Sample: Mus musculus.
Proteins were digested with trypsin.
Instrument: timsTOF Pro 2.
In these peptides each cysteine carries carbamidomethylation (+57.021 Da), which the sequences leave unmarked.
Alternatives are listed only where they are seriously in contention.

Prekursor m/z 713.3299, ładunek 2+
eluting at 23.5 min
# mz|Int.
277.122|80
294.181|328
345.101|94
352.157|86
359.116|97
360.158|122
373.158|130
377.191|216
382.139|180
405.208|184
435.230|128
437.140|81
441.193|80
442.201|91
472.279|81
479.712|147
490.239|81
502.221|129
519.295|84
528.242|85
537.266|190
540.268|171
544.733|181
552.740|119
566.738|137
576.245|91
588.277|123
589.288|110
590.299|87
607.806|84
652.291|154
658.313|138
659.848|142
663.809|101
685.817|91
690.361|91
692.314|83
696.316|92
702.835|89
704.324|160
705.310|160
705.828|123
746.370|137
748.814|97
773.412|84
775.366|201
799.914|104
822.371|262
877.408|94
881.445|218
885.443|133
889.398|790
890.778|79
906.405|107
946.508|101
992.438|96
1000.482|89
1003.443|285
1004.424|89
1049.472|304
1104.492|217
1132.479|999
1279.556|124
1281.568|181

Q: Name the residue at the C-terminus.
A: K, that is, lysine.

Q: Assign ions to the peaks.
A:
294.181 → y(2)
537.266 → y(4)
652.291 → y(5)
1049.472 → y(8)
377.191 → b(3)
588.277 → b(5)
889.398 → b(7)
1003.443 → b(8)
502.221 → b(8)²⁺
1132.479 → b(9)
566.738 → b(9)²⁺
1279.556 → b(10)
405.208 → y(3)-H2O
704.324 → parent-H2O²⁺
359.116 → int(DNE)

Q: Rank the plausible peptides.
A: YGRPNWDNEFK
Est. probability: 99%

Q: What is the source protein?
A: NADPH oxidase 2 (Cybb, Q61093), residues 511 to 521.

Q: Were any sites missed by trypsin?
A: No site was missed.

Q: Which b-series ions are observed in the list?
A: b3, b5, b7, b8, b9 and b10.

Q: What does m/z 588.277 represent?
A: Peak m/z 588.277 -> b(5): the first 5 residues (YGRPN), charge 1+.